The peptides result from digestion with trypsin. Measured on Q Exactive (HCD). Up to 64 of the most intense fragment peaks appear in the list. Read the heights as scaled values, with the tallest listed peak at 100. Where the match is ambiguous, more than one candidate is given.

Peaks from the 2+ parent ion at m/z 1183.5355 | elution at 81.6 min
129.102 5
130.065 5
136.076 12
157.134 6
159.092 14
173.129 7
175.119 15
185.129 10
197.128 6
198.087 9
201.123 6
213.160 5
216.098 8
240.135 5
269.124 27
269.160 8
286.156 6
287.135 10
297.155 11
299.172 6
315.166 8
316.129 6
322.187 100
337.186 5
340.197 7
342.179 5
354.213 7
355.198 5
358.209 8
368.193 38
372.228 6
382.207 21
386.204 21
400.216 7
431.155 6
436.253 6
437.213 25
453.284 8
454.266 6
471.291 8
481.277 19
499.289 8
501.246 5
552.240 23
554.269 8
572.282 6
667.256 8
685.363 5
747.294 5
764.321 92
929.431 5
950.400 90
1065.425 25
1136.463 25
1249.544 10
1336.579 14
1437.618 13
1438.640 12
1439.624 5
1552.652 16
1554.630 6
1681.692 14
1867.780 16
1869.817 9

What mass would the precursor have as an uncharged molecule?
2365.056 Da, obtained as 2 × (m/z − 1.00728).

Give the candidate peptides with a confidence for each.
IAGGTVWEDTSLADWPDDDFR
Estimated confidence: 0.99
Other contenders: -

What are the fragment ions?
157.134 -> a2, 159.092 -> imm W, 173.129 -> int(TV-CO), 175.119 -> y1, 185.129 -> b2, 198.087 -> int(GGT-H2O), 201.123 -> int(TV), 216.098 -> int(GGT), 286.156 -> int(VW), 287.135 -> int(AGGT), 299.172 -> b4, 315.166 -> int(GGTV), 316.129 -> int(WE), 322.187 -> y2, 382.207 -> b5-H2O, 400.216 -> b5, 431.155 -> int(WED), 437.213 -> y3, 471.291 -> a6, 481.277 -> b6-H2O, 499.289 -> b6, 552.240 -> y4, 685.363 -> b7, 747.294 -> y6-NH3, 764.321 -> y6, 929.431 -> b9, 950.400 -> y7, 1065.425 -> y8, 1136.463 -> y9, 1249.544 -> y10, 1336.579 -> y11, 1437.618 -> y12, 1552.652 -> y13, 1681.692 -> y14, 1867.780 -> y15

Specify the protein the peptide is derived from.
RNA-binding protein 42 (Dmel\CG2931, Q9VND7), residues 179 to 199.

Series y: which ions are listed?
y1, y2, y3, y4, y6, y7, y8, y9, y10, y11, y12, y13, y14 and y15.

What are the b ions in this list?
b2, b4, b5, b6, b7 and b9.

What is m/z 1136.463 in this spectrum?
The m/z 1136.463 peak is y9, meaning the last 9 residues (ADWPDDDFR), charge 1+.